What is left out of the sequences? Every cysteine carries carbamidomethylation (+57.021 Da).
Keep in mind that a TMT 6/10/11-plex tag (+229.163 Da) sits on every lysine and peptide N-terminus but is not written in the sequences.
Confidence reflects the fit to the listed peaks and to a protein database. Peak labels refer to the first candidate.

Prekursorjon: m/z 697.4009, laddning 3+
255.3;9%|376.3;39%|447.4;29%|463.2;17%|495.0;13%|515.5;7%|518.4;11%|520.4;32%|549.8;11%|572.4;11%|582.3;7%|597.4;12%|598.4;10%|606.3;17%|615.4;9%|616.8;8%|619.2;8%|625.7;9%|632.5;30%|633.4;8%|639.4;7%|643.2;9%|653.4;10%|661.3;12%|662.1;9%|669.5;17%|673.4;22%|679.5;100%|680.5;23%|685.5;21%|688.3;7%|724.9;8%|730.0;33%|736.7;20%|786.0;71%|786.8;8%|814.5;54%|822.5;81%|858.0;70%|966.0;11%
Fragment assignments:
376.3	y1 +K
463.2	y2 +S
520.4	y3 +G
619.2	y4 +V
685.5	b4
549.8	b8(2+)
606.3	b9(2+) +L
736.7	b11(2+) +FL
786.0	b12(2+) +V
814.5	b13(2+) +G
858.0	b14(2+) +S
597.4	b9-H2O(2+)
Best match: ENDPSNVLLFLVGSK
Probability: 0.90
Lower-ranked matches: none
Elemental formula: C89[13C]8H158N20[15N]2O28; Calculated mass: 2089.1825 Da; Error: -0.8 ppm; Residues whose order the peaks leave open: E1-P4, S5-L8, F10-L11

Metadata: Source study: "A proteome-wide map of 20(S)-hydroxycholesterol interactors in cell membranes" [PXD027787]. The analysed material came from Mus musculus. The sample: strain: NIH3T3; material: cell lysate; extract: biotinylated 20(S)-hydroxycholesterol probe pulldown; method: TMT10plex labelling, real-time search. Proteins were proteolysed with trypsin. How were the ions fragmented? By CID. Low-resolution MS/MS; allow 0.5 m/z on fragment masses.